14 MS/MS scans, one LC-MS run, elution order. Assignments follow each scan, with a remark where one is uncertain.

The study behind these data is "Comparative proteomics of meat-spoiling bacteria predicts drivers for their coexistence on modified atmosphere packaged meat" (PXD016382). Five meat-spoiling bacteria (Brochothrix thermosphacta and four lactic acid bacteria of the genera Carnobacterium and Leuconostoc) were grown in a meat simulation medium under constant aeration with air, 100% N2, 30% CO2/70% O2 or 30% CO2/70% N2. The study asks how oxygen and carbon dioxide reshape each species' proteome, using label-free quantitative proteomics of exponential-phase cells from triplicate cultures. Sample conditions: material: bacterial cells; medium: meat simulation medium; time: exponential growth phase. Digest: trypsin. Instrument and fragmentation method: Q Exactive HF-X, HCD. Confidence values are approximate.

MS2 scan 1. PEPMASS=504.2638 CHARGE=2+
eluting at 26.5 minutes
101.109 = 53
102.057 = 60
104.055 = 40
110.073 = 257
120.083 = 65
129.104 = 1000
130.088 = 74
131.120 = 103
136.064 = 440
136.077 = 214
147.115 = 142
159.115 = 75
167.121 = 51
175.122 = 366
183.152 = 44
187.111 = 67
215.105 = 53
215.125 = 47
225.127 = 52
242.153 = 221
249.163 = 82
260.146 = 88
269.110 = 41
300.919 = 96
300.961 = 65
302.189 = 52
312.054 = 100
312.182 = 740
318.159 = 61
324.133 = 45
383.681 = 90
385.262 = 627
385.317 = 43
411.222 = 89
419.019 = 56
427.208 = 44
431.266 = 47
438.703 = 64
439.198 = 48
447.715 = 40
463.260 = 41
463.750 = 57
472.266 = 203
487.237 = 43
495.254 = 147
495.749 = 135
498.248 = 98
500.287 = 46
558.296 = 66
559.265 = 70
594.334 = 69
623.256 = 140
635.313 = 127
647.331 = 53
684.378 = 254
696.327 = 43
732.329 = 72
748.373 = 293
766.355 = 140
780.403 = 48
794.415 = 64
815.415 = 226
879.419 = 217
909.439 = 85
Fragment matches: 101.109 a1; 104.055 immonium M; 175.122 y1; 260.146 b2; 385.262 y3; 495.254 parent-H2O++; 495.749 parent-NH3++; 500.287 y4; 559.265 b5-CH4SO; 623.256 b5; 647.331 y5; 684.378 y6-CH4SO; 748.373 y6; 815.415 y7-CH4SO; 879.419 y7
Top candidate: KMTM[+15.9949]DPIR
Probability correct: 99%
Calculated mass: 1006.4940 Da
Protein: Large ribosomal subunit protein bL9 (rplI, A0A1D2L124)
Observed mass: 1006.513 Da

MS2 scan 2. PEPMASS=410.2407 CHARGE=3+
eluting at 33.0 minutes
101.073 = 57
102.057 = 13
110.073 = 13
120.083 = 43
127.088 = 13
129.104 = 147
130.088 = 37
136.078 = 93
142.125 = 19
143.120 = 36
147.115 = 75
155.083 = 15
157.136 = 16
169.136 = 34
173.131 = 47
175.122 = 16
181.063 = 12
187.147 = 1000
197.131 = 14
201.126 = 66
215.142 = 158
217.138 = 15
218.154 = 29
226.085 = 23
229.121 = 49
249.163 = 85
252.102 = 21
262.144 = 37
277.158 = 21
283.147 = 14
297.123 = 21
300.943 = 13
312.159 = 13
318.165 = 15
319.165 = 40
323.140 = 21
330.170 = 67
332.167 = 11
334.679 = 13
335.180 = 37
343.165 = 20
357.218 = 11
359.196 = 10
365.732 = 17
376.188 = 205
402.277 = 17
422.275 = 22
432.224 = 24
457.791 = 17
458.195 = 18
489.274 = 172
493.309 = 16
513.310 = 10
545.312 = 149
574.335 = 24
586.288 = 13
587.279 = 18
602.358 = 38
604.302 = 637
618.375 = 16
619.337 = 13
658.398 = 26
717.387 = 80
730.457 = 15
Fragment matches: 102.057 a1; 129.104 y1-H2O; 130.088 y1-NH3; 147.115 y1; 201.126 y2-NH3; 218.154 y2; 226.085 b2-H2O; 297.123 b3-H2O; 357.218 y7-NH3++; 365.732 y7++; 402.277 y4; 422.275 y8++; 457.791 y9++; 493.309 y10++; 513.310 y5-H2O; 602.358 y6; 730.457 y7
Top candidate: ENAALKAEAIAK
Probability correct: 90%
Calculated mass: 1227.6823 Da
Protein: dITP/XTP pyrophosphatase (rdgB, A0A1D2L735)
Observed mass: 1227.700 Da
Probable co-eluting peptide: TLDIGGDK, 2+, precursor 409.72. Ions: 215.142 b2; 262.144 y2; 319.165 y3; 330.170 b3; 376.188 y4; 489.274 y5; 604.302 y6; 717.387 y7

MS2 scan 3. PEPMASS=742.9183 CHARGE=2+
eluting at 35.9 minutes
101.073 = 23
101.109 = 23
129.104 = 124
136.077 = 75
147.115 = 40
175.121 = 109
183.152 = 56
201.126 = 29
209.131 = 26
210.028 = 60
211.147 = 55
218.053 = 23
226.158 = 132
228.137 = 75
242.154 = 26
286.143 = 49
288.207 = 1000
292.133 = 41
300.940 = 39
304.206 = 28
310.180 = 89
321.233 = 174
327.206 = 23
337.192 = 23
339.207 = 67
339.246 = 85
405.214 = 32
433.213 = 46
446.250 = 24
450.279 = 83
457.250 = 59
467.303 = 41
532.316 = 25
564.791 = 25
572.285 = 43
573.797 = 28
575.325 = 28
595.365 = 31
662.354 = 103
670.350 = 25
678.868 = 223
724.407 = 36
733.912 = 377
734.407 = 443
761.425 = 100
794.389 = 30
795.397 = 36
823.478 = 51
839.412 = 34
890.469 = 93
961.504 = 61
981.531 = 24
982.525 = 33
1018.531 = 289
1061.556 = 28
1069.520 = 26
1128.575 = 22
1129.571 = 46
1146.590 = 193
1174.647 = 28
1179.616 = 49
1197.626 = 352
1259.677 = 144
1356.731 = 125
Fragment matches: 101.073 immonium Q; 101.109 a1; 175.121 y1; 183.152 internal PL-CO; 209.131 b2-NH3; 211.147 internal PL; 226.158 b2; 242.154 internal LQ; 288.207 y2; 321.233 b3-H2O; 339.207 internal PLQ; 339.246 b3; 450.279 b4-NH3; 467.303 b4; 564.791 y11-H2O++; 573.797 y11++; 575.325 y5; 595.365 b6; 662.354 y6; 670.350 y13-NH3++; 678.868 y13++; 724.407 b7; 733.912 parent-H2O++; 734.407 parent-NH3++; 761.425 y7; 823.478 b8; 890.469 y8; 961.504 y9; 1018.531 y10; 1128.575 y11-H2O; 1129.571 y11-NH3; 1146.590 y11; 1179.616 b12-H2O; 1197.626 b12; 1259.677 y12; 1356.731 y13
Top candidate: KPLQGAEVSATDLR
Probability correct: 99%
Calculated mass: 1483.7995 Da
Protein: UDP-N-acetylglucosamine 1-carboxyvinyltransferase (murA, A0A1D2JY01)
Observed mass: 1483.822 Da

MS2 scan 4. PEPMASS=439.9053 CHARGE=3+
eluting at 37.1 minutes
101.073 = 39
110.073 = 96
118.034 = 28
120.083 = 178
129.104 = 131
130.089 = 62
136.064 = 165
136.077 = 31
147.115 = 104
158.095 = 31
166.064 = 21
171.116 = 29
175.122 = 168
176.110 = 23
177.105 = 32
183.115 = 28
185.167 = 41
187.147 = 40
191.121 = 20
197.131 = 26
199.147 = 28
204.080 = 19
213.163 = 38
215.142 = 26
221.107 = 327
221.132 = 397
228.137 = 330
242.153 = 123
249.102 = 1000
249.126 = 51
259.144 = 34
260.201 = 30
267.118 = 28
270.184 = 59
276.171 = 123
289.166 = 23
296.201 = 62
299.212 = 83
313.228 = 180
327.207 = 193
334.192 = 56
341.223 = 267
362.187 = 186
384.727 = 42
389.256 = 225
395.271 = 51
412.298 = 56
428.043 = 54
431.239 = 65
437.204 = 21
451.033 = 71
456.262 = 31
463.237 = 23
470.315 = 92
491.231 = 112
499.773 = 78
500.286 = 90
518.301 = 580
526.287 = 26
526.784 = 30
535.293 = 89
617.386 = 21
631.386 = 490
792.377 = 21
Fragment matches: 110.073 immonium H; 120.083 immonium F; 129.104 y1-H2O; 130.089 y1-NH3; 147.115 y1; 221.132 a2; 249.126 b2; 260.201 y2; 456.262 y8++; 499.773 y9++; 526.287 y10-H2O++; 526.784 y10-NH3++; 535.293 y10++
Top candidate: TFASGNHELTLK
Probability correct: 90%
Calculated mass: 1316.6725 Da
Observed mass: 1316.694 Da

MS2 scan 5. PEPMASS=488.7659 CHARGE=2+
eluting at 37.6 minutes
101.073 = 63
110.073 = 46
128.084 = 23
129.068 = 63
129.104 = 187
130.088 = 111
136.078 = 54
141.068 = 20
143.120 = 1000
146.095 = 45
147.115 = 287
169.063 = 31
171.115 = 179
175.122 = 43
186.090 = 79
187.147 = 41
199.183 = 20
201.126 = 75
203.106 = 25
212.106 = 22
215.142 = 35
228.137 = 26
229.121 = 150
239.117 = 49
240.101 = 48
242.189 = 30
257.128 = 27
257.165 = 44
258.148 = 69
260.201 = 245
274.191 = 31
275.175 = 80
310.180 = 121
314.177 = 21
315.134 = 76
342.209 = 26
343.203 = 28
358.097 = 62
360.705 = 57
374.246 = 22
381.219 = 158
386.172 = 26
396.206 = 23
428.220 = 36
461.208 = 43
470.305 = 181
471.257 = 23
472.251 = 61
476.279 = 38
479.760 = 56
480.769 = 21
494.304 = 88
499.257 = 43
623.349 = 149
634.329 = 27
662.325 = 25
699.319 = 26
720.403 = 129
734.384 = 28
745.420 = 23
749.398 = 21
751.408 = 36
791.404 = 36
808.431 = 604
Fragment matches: 101.073 a1; 129.104 y1-H2O; 130.088 y1-NH3; 147.115 y1; 239.117 b2-H2O; 240.101 b2-NH3; 242.189 y2-H2O; 257.128 b2; 260.201 y2; 360.705 y6++; 461.208 internal PFSE; 476.279 y4; 479.760 parent-H2O++; 623.349 y5; 699.319 b6-H2O; 720.403 y6
Top candidate: QQPFSEIK
Probability correct: 99%
Calculated mass: 975.5025 Da
Observed mass: 975.517 Da

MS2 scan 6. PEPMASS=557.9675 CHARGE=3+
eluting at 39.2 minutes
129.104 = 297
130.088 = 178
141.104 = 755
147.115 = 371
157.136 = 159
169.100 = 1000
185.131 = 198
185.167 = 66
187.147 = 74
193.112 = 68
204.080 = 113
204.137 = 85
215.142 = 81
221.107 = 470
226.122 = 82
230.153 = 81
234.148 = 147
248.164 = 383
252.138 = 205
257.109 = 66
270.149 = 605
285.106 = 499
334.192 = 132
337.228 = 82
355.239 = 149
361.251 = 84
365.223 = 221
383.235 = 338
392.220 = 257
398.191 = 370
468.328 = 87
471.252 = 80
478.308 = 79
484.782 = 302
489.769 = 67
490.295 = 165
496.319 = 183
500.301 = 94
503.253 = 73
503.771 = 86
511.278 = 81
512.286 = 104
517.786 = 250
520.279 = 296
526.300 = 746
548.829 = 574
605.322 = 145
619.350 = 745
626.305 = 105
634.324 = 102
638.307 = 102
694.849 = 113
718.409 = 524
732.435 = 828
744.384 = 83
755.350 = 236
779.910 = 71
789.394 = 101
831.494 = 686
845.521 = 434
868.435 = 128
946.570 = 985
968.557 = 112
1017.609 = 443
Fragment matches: 129.104 y1-H2O; 130.088 y1-NH3; 147.115 y1; 157.136 a2; 185.131 b2; 204.137 y2; 638.307 y11++; 694.849 y12++; 744.384 y13++; 779.910 y14++; 789.394 y7
Top candidate: IAVINEDKPVEMEGK
Probability correct: 90%
Calculated mass: 1670.8549 Da
Observed mass: 1670.881 Da
Probable co-eluting peptide: M[+15.9949]HILDEITK, 2+, precursor 558.30. Ions: 248.164 y2; 285.106 b2; 361.251 y3; 398.191 b3; 490.295 y4; 511.278 b4; 605.322 y5; 626.305 b5; 718.409 y6; 755.350 b6; 831.494 y7; 868.435 b7; 968.557 y8

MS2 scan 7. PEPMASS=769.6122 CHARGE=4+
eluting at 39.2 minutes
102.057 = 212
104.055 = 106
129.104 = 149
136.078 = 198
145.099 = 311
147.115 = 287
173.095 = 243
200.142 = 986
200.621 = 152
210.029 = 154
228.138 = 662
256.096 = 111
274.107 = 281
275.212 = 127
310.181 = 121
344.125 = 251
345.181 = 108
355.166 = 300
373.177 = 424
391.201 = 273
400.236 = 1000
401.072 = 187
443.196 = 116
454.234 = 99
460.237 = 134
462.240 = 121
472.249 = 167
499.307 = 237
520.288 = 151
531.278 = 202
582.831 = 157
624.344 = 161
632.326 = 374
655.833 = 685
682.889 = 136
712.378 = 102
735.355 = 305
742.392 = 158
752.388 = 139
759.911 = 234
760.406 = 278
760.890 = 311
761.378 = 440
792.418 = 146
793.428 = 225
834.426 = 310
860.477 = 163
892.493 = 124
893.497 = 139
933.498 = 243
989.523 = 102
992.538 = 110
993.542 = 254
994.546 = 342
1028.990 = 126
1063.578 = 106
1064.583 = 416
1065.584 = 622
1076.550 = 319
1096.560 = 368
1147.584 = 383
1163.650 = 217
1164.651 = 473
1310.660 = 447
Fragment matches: 102.057 immonium E; 104.055 immonium M; 136.078 immonium Y; 145.099 a2; 173.095 b2; 200.621 y4++; 400.236 y4; 531.278 y5; 632.326 y6; 761.378 y7; 1028.990 b18++; 1096.560 b10-H2O
Top candidate: TAEM[+15.9949]IAEVRPEHYQGNVDEEETMPGAR
Probability correct: 60%
Observed mass: 3074.420 Da
Probable co-eluting peptide: NIYASEHVYNSIK, 2+, precursor 769.40. Ions: 147.115 y1; 228.138 b2; 391.201 b3; 462.240 b4; 624.344 y5; 860.477 y7; 989.523 y8; 1076.550 y9; 1147.584 y10; 1310.660 y11

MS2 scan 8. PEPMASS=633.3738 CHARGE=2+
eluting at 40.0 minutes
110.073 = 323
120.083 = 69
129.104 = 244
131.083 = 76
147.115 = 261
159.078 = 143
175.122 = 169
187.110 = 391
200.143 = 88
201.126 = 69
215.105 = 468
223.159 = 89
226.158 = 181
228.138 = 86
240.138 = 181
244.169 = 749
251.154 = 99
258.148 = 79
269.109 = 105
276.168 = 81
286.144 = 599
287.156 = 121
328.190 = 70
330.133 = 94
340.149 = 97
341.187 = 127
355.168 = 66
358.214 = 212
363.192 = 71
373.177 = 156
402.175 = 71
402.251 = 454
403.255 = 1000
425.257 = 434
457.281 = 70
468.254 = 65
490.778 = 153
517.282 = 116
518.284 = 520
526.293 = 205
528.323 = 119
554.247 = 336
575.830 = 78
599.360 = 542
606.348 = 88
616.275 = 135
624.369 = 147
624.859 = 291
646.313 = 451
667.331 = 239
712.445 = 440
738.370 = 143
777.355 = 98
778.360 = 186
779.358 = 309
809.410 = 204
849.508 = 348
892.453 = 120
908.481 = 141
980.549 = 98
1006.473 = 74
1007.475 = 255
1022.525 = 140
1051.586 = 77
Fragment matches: 110.073 immonium H; 147.115 y1; 200.143 a2; 228.138 b2; 624.369 parent-H2O++; 624.859 parent-NH3++; 908.481 y8-NH3
Top candidate: QVLHDVSLQVK
Probability correct: 60%
Observed mass: 1264.733 Da

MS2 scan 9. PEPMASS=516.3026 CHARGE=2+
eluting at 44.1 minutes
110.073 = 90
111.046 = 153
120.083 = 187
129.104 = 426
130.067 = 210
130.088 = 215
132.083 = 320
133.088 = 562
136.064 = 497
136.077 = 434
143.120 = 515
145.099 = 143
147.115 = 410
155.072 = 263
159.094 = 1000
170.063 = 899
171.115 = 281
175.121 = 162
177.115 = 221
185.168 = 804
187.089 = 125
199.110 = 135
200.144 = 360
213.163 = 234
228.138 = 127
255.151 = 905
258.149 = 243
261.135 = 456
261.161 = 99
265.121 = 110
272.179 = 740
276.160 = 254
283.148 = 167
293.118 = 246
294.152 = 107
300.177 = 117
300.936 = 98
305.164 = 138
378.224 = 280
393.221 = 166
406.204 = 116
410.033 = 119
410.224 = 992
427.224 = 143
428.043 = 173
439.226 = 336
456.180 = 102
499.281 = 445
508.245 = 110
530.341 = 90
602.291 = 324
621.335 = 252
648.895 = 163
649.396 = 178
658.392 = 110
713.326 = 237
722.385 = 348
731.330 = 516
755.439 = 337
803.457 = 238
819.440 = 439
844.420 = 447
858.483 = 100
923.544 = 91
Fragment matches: 129.104 y1-H2O; 130.088 y1-NH3; 147.115 y1; 185.168 a2; 213.163 b2; 294.152 y2; 378.224 y7-CH4SO++; 393.221 y3; 410.224 y7++; 427.224 internal PTLD; 621.335 y5; 722.385 y6; 755.439 y7-CH4SO; 819.440 y7
Top candidate: VLPTLDVM[+15.9949]K
Probability correct: 99%
Calculated mass: 1030.5733 Da
Protein: Arginine--tRNA ligase (argS, A0A2X0RJB0)
Observed mass: 1030.591 Da

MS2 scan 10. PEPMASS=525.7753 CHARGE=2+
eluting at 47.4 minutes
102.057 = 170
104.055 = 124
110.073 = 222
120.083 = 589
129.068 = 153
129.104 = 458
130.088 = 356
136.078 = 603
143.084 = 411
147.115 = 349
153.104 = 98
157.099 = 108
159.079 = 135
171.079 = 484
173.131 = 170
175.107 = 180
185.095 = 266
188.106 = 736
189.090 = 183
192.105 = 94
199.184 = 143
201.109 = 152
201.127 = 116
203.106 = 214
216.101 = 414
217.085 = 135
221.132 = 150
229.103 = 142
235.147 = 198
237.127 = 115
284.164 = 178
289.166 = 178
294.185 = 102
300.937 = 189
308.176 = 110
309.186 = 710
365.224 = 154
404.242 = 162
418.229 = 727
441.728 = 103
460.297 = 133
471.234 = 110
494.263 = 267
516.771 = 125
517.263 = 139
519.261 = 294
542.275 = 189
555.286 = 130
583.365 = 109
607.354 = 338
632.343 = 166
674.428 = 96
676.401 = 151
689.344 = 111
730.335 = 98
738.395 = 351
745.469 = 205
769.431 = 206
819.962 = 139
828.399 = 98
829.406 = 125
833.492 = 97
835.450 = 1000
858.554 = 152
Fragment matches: 102.057 immonium E; 104.055 immonium M; 120.083 immonium F; 129.104 y1-H2O; 130.088 y1-NH3; 147.115 y1; 188.106 a2; 216.101 b2; 294.185 y2; 365.224 y3; 418.229 y7++; 471.234 internal PMLE; 516.771 parent-H2O++; 517.263 parent-NH3++; 542.275 internal PMLEA; 607.354 y5; 689.344 internal PMLEAF; 738.395 y6; 835.450 y7
Top candidate: NTPMLEAFK
Probability correct: 99%
Calculated mass: 1049.5216 Da
Protein: Cell division protein FtsZ (ftsZ, A0A1D2K4K9)
Observed mass: 1049.536 Da
Probable co-eluting peptide: TTVYTGEDALGHLATIANKK, 4+, precursor 526.54. Ions: 203.106 b2; 460.297 y4; 674.428 y6; 745.469 y7; 858.554 y8

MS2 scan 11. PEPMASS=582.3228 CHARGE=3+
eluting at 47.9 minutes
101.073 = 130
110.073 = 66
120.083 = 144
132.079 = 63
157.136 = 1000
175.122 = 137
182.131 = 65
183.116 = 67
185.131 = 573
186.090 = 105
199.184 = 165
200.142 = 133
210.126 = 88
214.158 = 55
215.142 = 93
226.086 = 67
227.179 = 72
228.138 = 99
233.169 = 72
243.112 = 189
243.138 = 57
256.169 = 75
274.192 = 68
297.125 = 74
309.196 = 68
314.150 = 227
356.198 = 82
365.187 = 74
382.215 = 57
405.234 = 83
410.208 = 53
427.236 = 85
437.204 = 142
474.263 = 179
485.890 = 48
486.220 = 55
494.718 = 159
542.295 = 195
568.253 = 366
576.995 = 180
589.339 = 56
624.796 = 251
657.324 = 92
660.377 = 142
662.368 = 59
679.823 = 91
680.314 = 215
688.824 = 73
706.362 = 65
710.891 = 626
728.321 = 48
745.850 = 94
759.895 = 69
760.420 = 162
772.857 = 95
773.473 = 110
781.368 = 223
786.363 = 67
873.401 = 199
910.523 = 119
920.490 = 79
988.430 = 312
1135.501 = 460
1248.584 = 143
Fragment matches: 110.073 immonium H; 120.083 immonium F; 199.184 a2; 227.179 b2; 759.895 y14++
Top candidate: ILVAGHM[+15.9949]DEVGFIVTK
Probability correct: 60%
Observed mass: 1743.947 Da

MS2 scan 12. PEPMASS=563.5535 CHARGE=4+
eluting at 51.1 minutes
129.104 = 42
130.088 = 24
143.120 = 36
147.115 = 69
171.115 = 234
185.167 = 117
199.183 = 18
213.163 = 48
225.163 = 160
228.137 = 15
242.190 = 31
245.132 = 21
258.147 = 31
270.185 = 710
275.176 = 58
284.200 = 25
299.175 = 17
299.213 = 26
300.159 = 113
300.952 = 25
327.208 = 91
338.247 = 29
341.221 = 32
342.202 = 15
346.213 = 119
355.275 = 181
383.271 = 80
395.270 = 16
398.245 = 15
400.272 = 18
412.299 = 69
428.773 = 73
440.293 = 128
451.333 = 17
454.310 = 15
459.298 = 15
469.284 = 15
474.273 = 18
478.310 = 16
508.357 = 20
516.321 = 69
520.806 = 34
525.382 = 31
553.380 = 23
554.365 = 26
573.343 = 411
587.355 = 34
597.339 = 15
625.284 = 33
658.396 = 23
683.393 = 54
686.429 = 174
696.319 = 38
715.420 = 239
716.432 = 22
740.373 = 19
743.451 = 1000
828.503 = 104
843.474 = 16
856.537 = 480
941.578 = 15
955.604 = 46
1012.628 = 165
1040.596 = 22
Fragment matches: 258.147 y4++; 342.202 y6++; 400.272 y3; 520.806 y9++; 625.284 b5; 683.393 y6; 696.319 b6; 1040.596 y9
Top candidate: HLMNEALEATTPFLPADKPR
Probability correct: 90%
Calculated mass: 2250.1467 Da
Protein: Queuine tRNA-ribosyltransferase (tgt, A0A1D2LQ71)
Observed mass: 2250.185 Da
Probable co-eluting peptide: IGVIGLGGIAQK, 2+, precursor 563.36. Ions: 147.115 y1; 171.115 b2; 270.185 b3; 275.176 y2; 346.213 y3; 383.271 b4; 440.293 b5; 459.298 y4; 516.321 y5; 553.380 b6; 573.343 y6; 686.429 y7; 743.451 y8; 856.537 y9; 955.604 y10; 1012.628 y11

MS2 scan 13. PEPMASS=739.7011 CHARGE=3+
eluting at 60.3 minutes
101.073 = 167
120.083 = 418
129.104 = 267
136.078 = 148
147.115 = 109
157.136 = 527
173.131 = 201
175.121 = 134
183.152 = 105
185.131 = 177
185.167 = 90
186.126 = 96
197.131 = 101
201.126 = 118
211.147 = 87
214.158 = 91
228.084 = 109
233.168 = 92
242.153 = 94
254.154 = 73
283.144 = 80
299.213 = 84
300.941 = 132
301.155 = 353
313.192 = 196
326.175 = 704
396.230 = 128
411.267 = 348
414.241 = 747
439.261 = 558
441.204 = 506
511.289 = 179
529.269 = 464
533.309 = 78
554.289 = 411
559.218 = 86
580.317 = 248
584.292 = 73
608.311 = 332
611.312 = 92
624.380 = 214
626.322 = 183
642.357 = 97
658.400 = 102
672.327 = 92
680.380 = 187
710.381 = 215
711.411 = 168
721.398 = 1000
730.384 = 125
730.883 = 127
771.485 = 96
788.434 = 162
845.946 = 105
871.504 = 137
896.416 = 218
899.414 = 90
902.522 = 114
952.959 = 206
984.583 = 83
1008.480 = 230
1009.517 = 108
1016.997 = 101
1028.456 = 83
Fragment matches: 101.073 immonium Q; 120.083 immonium F; 157.136 a2; 175.121 y1; 185.131 b2; 313.192 b3; 441.204 y6-H2O++; 584.292 y4; 680.380 b7-H2O; 896.416 y14++; 899.414 y6; 952.959 y15++; 1008.480 y16-NH3++; 1016.997 y16++; 1028.456 y7
Top candidate: AIQLSNAFTDKEWEFFDR
Probability correct: 90%
Calculated mass: 2216.0538 Da
Observed mass: 2216.081 Da

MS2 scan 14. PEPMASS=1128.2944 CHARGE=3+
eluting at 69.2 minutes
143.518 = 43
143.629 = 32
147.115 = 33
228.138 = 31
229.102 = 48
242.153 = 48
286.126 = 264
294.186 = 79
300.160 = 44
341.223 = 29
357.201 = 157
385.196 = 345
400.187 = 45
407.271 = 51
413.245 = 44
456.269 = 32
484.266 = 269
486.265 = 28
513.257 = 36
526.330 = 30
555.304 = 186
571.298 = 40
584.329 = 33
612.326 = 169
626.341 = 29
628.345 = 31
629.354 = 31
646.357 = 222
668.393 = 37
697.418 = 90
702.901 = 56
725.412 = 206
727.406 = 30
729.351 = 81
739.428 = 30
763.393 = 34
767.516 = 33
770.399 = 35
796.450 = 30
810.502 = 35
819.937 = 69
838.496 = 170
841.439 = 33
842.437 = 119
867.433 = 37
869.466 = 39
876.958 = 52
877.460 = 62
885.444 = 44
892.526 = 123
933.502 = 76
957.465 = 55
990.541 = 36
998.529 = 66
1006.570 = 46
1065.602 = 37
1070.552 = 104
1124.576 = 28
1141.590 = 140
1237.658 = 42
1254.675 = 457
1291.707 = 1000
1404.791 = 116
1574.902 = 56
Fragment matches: 147.115 y1; 228.138 internal VAG; 229.102 internal PM; 242.153 internal AGL; 286.126 internal PMG; 294.186 y2; 300.160 internal DIA; 341.223 internal VAGL; 385.196 internal PMGV; 400.187 internal PSTN; 407.271 y3; 413.245 internal IDIA; 484.266 internal PMGVV; 486.265 internal PTSTV; 555.304 internal PMGVVA; 571.298 b10++; 646.357 y12++; 702.901 y13++; 729.351 b6; 770.399 b14++; 819.937 b15++; 842.437 b7; 869.466 b16++; 892.526 y8; 933.502 b18++; 957.465 b8; 1006.570 y9; 1070.552 b9; 1141.590 b10; 1237.658 b24-NH3++; 1254.675 b11; 1291.707 y12; 1404.791 y13; 1574.902 y15
Top candidate: DEENKIIDIAIPMGVVAGLIPSTNPTSTVIFK
Probability correct: 99%
Calculated mass: 3381.8105 Da
Protein: Acetaldehyde dehydrogenase (BTBSAS_20015, A0A1D2LUF8)
Observed mass: 3381.861 Da